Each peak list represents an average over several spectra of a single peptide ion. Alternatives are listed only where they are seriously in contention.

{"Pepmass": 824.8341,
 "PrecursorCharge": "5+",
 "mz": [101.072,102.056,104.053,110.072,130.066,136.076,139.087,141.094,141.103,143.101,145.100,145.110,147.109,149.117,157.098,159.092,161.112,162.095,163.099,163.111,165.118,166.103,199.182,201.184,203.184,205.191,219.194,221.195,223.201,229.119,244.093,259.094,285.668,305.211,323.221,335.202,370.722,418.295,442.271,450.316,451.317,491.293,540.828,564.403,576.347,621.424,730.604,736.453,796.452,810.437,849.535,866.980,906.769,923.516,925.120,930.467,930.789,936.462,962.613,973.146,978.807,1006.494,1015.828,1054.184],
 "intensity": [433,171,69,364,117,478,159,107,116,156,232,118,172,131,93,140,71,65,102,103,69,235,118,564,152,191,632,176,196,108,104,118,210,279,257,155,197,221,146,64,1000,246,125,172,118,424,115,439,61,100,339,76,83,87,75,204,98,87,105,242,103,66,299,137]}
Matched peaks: 451.317 = y1, 564.403 = y2, 621.424 = y3, 736.453 = y4, 849.535 = y5, 962.613 = y6, 442.271 = b1, 285.668 = b2++, 335.202 = b3++, 370.722 = b4++, 491.293 = b6++, 540.828 = b7++, 576.347 = b8++, 810.437 = b12++, 866.980 = b13++, 923.516 = b14++, 906.769 = b21+++, 973.146 = b23+++, 1015.828 = b24+++, 229.119 = internal ID, 101.072 = imm. Q, 102.056 = imm. E, 104.053 = imm. M, 110.072 = imm. H, 305.211 = whole tag
Suggested sequence: (+304.21)-HQVALQVAMAEHLIEC(+57.02)DDHDTAQQIIIDGLK(+304.21)
How sure: 99%
Could also be: nothing close
Chemical formula: C164[13C]14H291N49[15N]2O56S2
Monoisotopic mass: 4119.1343 Da
Share of listed intensity explained: 48%
From protein: Protein HemY (hemY, P0ACB7)
Organism: Escherichia coli

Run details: Sampled organism(s): Escherichia coli. The technique used to fragment the peptides was HCD.